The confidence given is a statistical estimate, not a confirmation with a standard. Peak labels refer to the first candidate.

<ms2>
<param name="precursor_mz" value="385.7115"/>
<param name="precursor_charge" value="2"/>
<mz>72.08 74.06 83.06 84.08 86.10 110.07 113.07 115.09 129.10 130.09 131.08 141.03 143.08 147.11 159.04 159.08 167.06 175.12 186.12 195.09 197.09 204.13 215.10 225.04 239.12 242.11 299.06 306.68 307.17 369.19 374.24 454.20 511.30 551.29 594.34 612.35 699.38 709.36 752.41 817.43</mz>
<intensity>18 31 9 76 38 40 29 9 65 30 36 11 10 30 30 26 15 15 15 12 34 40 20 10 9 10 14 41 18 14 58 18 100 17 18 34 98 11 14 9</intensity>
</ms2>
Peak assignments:
y1 +K 147.11
y2 +G 204.13
y4 +GI 374.24
y5 +H 511.30
y6 +T 612.35
y6++ 306.68
y7 +S 699.38
b2 +AS 159.08
b5 +THG 454.20
y1-H2O 129.10
y1-NH3 130.09
y2-H2O 186.12
y6-H2O 594.34
b3-H2O 242.11
a2 131.08
HG internal 195.09
TH internal 239.12
imm(T) 74.06
imm(K-NH3) 84.08
imm(L/I) 86.10
imm(H) 110.07
y6++ iso1 307.17
Leading candidate: ASTHGIGK [confident, 99%]
Modifications: none; Calculated monoisotopic mass: 769.4083 Da; Precursor error: +0.3 ppm; Explained intensity: 74%; Bond coverage: 7 of 7; Source protein: Phosphoglycerate kinase (pgk, A0A6S5JWX2); Location: 149-156; Taxon: Enterobacter cloacae; Measured neutral mass: 769.408 Da; Specificity: one end was not made by the enzyme; Order taken from the database: none

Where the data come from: Organism: Enterobacter cloacae. Sample conditions: strain: ATCC 23355; material: cell lysate; extract: streptavidin enrichment of click-labelled proteins. Protease used: trypsin. Spectra were acquired on Q Exactive Plus. The peak lists were processed by MaxQuant, which moves fragments of known charge to their 1+ m/z.